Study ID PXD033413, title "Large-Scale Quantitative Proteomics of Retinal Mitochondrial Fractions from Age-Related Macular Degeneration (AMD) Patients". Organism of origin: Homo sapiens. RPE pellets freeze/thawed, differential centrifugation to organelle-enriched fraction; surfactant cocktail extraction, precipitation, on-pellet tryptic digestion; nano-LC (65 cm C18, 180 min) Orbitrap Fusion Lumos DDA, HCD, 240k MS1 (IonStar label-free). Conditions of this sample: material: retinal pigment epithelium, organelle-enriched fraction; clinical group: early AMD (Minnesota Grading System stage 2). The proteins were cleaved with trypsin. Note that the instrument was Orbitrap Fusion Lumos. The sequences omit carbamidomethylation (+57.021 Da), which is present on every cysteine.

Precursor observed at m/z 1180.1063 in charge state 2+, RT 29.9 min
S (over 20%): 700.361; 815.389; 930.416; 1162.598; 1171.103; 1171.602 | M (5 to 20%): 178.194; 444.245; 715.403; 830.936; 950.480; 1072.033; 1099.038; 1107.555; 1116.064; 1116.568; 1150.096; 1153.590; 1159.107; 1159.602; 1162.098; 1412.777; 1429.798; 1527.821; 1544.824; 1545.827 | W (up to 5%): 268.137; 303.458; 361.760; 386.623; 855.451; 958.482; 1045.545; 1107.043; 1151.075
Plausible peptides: {"[-17.0265]-QRRPLRPQVVTDDDGQAPEAK": "90%"}
Elemental formula: C99H163N33O34
Calculated monoisotopic mass: 2358.2040 Da
Explained intensity: 66%
Backbone bonds with an ion: 6 of 20
Source protein: Adipocyte plasma membrane-associated protein (APMAP, Q9HDC9)
Location: 9-29
Taxon: Homo sapiens
Order taken from the database: Q1-R2, R3-D12, G15-A17, P18-A20
Assigned peaks:
y4: 444.245
y7: 700.361
y8: 815.389
y9: 930.416
b2: 268.137
b12: 1429.798
b12^2: 715.403
b13: 1544.824
b17^2: 958.482
b20^2: 1107.043
y20-NH3^2: 1116.064
b12-NH3: 1412.777
prec-H2O^2: 1171.103
prec-NH3^2: 1171.602
y20-NH3^2 iso1: 1116.568
b13 iso1: 1545.827